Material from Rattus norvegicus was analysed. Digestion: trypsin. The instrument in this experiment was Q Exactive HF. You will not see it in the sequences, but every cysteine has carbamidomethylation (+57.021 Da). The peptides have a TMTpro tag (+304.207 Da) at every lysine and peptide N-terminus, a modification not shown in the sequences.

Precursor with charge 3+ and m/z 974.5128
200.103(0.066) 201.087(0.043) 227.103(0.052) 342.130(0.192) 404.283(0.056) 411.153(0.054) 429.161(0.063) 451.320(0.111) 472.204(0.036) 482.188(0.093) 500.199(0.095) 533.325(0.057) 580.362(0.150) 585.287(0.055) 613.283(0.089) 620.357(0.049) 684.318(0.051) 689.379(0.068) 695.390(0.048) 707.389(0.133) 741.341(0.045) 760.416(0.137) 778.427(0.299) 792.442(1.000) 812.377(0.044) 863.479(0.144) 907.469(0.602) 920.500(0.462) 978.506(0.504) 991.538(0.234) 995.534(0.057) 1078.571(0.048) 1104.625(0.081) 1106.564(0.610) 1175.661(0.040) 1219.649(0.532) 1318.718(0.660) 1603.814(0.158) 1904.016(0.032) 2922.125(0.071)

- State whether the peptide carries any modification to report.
  No, none.

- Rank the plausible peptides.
  1. VESSAEAQIVPEDSALAGAPDEK [high]

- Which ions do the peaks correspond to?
  451.320 is y1; 580.362 is y2; 695.390 is y3; 792.442 is y4; 863.479 is y5; 920.500 is y6; 991.538 is y7; 1104.625 is y8; 1175.661 is y9; 1603.814 is y13; 404.283 is b1; 533.325 is b2; 620.357 is b3; 707.389 is b4; 778.427 is b5; 907.469 is b6; 978.506 is b7; 1106.564 is b8; 1219.649 is b9; 1318.718 is b10; 689.379 is b4-H2O; 760.416 is b5-H2O; 1078.571 is a8; 200.103 is int AQ; 201.087 is int AE; 227.103 is int PE; 342.130 is int PED; 429.161 is int PEDS; 500.199 is int PEDSA; 613.283 is int PEDSAL